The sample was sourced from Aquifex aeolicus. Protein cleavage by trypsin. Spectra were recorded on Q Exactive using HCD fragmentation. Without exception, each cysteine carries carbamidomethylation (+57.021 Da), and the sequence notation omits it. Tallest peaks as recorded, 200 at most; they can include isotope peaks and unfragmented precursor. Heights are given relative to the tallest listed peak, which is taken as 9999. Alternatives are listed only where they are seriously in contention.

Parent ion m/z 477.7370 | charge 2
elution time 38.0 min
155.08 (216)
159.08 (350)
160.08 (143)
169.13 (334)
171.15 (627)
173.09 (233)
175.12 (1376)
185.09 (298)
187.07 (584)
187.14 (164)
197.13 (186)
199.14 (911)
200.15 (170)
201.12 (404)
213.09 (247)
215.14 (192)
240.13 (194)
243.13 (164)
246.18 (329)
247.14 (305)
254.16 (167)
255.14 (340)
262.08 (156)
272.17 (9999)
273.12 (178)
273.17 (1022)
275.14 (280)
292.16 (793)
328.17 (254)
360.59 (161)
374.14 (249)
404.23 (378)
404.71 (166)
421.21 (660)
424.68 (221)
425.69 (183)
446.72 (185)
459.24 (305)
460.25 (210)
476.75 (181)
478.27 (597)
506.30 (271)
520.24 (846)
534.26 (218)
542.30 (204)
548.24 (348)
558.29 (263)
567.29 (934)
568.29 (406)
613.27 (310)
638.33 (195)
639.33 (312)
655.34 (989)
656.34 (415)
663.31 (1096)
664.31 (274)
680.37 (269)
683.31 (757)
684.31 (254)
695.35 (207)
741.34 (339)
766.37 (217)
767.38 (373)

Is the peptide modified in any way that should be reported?
Nope.

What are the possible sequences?
YKEFDPR [85%]

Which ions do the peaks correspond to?
y1 (175.12), y2 (272.17), y4 (534.26), y5 (663.31), b2 (292.16), b3 (421.21), b5 (683.31), y2-H2O (254.16), y2-NH3 (255.14), b2-NH3 (275.14), internal-DP-CO (185.09), internal-DP (213.09), internal-KEFD (520.24), y2 iso1 (273.17), b5 iso1 (684.31)

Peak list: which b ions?
b2, b3 and b5.

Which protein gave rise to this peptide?
citrate synthase (unknown stereospecificity) (gltA, O66541), residues 143 to 149.